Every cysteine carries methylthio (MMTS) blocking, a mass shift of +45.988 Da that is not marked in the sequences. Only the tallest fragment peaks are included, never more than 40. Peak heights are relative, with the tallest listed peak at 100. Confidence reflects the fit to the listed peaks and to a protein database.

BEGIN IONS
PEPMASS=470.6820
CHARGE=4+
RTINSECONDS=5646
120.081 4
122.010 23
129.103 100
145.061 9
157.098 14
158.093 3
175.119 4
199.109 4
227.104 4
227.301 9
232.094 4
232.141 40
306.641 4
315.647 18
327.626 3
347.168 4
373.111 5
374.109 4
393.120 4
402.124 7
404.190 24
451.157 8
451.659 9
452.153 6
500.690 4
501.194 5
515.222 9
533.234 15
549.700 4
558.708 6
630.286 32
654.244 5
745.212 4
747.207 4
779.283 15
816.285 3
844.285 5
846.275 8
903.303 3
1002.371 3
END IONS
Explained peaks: 175.119 y1 | 232.141 y2 | 347.168 y3 | 404.190 y4 | 654.244 y6 | 327.626 y6++ | 402.124 y7++ | 451.659 y8++ | 501.194 y9++ | 558.708 y10++ | 157.098 b2 | 158.093 y1-NH3 | 393.120 y7-H2O++ | 549.700 y10-H2O++ | 129.103 a2 | 145.061 int. SG | 232.094 int. SGS
Likeliest peptide: GVSGSCNIDVVCPEGDGR, carrying an aluminium ion in place of three protons (+23.958 Da) at an undetermined site (prob. 90%)
From protein: Protease 1 (P15636)
Protein positions: 206-223
Precursor neutral mass: 1878.699 Da

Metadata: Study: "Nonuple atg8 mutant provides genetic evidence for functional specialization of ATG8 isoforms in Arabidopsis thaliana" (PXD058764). The sample analysed here came from Arabidopsis thaliana. Conditions of this sample: strain: Col-0; material: seedlings, 7-day-old; extract: streptavidin pull-down of biotinylated proteins, on-bead trypsin digest. Digestion protease: trypsin. Measured on Orbitrap Exploris 480 (HCD).